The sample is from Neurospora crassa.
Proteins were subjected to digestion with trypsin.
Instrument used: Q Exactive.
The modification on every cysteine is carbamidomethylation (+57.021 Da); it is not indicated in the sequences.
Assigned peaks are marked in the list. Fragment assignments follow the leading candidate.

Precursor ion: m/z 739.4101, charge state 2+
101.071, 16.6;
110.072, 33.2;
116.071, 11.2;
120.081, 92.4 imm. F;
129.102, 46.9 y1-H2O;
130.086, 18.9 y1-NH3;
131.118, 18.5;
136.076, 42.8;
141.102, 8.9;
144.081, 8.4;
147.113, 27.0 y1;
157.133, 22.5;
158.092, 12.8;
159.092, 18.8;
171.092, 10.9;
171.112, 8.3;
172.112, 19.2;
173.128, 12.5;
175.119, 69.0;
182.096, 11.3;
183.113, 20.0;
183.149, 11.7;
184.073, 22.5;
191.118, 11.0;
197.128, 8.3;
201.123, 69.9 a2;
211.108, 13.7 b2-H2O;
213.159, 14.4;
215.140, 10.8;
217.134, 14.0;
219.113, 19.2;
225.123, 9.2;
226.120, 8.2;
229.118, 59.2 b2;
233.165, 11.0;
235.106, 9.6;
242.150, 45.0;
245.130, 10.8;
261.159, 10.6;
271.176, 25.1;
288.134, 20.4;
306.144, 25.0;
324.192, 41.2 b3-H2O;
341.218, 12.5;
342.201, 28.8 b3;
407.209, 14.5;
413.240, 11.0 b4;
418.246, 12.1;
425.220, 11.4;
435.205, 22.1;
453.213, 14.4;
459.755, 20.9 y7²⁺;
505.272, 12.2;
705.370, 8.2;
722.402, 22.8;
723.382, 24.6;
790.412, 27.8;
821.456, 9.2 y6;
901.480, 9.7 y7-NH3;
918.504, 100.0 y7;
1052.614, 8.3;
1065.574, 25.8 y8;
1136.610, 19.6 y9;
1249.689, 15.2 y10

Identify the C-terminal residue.
Lysine, symbol K.

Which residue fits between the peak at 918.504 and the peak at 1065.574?
gap=147.070; residue=phenylalanine (F); residue mass=147.068

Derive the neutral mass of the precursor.
Multiplying (m/z − 1.00728) by 2 gives a neutral mass of 1476.806 Da.

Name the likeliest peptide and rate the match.
EVLAFPFLREEK
Conf.: 0.99

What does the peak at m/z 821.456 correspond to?
The peak at m/z 821.456 is assigned to y6, which represents the last 6 residues (FLREEK), charge 1+.